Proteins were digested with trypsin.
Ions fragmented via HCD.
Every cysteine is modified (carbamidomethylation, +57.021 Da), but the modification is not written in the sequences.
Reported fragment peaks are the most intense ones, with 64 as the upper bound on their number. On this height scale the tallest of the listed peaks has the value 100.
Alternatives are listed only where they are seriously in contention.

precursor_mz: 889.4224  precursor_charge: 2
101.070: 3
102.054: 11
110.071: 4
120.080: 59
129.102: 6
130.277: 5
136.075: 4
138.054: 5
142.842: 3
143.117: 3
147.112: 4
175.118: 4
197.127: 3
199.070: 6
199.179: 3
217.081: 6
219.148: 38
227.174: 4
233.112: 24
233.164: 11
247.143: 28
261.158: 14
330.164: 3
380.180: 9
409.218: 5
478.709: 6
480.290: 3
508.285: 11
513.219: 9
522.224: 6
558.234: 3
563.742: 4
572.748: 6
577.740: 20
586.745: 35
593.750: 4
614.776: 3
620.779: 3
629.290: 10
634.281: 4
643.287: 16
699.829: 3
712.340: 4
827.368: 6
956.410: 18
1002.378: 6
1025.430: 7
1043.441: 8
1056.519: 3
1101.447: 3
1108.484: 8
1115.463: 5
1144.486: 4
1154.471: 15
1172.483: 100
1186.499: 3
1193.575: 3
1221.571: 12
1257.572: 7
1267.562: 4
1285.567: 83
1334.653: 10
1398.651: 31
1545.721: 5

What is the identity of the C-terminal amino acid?
D, that is, aspartate.

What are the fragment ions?
233.112 is y2 +VD, 380.180 is y3 +F, 409.218 is b4, 508.285 is b5 +V, 712.340 is b7 +GM[Oxidation], 827.368 is b8 +D, 956.410 is b9 +E, 478.709 is b9++, 1043.441 is b10 +S, 522.224 is b10++, 1172.483 is b11 +E, 586.745 is b11++, 1285.567 is b12 +I, 643.287 is b12++, 1398.651 is b13 +I, 699.829 is b13++, 1545.721 is b14 +F, 1025.430 is b10-H2O, 513.219 is b10-H2O++, 1108.484 is b11-CH4SO, 1154.471 is b11-H2O, 577.740 is b11-H2O++, 1221.571 is b12-CH4SO, 1267.562 is b12-H2O, 634.281 is b12-H2O++, 1334.653 is b13-CH4SO, 143.117 is a2, 480.290 is a5, 1144.486 is a11, 1257.572 is a12, 199.070 is internal-ES-H2O, 199.179 is internal-II-CO, 217.081 is internal-ES, 219.148 is internal-FV-CO, 227.174 is internal-II, 233.164 is internal-IF-CO, 247.143 is internal-FV, 261.158 is internal-IF, 330.164 is internal-SEI, 102.054 is E immonium, 110.071 is H immonium, 120.080 is F immonium

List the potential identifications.
  AVTHVGM[Oxidation]DESEIIFVD, probability 0.99